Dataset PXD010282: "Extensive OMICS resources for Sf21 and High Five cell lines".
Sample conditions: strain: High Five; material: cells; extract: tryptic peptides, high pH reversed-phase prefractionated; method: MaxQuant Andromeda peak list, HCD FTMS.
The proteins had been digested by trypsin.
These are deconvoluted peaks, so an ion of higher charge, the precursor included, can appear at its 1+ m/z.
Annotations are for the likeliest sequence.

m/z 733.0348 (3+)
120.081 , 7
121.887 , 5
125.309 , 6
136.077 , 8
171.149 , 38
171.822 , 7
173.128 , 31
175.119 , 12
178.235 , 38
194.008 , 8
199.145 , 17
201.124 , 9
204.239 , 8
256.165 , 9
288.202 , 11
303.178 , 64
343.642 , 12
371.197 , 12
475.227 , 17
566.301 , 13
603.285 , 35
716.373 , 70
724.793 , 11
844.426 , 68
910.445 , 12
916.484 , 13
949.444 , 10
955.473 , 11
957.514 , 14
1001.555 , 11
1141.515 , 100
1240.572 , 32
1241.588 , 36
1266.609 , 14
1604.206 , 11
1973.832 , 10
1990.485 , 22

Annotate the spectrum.
136.077 -> immonium Y, 171.149 -> int. VV-CO, 173.128 -> a2, 175.119 -> y1, 199.145 -> int. VV, 201.124 -> b2, 303.178 -> y2, 475.227 -> y4, 566.301 -> b5, 603.285 -> y5, 716.373 -> y6, 844.426 -> y7, 949.444 -> y16^2, 957.514 -> y8, 1141.515 -> b10, 1240.572 -> b11

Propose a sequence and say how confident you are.
TVVEHPEYGEVLQLQGDQR 99%

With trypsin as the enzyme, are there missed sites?
No missed sites.

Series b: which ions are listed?
b2, b5, b10 and b11.

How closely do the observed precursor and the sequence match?
Theory gives m/z 733.0343; the error is then +0.7 ppm.

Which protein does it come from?
Eukaryotic translation initiation factor eIF1 (LOC118278568, A0A2H1W5E9, Spodoptera frugiperda), residues 69 to 87.